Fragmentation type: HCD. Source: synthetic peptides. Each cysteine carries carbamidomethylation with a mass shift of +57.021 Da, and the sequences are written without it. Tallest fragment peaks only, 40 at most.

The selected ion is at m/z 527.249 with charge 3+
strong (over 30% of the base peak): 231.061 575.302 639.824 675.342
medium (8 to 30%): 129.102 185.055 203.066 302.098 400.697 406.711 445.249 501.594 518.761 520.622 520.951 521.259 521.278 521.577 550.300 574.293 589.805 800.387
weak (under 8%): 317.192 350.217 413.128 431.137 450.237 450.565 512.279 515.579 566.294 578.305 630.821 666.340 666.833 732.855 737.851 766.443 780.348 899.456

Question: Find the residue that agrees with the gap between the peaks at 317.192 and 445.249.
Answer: Peak-to-peak difference 128.057; matches glutamine (Q), residue mass 128.059.

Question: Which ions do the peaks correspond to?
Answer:
* 675.342 = y12²⁺
* 639.824 = y11²⁺
* 231.061 = b2
* 575.302 = y10²⁺
* 800.387 = y7
* 203.066 = a2
* 400.697 = y7²⁺
* 518.761 = y9²⁺
* 302.098 = b3
* 521.577 = p-NH3³⁺
* 574.293 = y5
* 445.249 = y4
* 630.821 = y11-H2O²⁺
* 780.348 = b7
* 317.192 = y3
* 666.340 = y12-H2O²⁺
* 732.855 = y13²⁺
* 431.137 = b4
* 450.565 = y12³⁺
* 350.217 = int. IHV
* 666.833 = y12-NH3²⁺
* 899.456 = y8
* 413.128 = b4-H2O
* 566.294 = y10-H2O²⁺

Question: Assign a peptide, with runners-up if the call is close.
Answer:
* DDAEIHVPEEQAAR (very strong)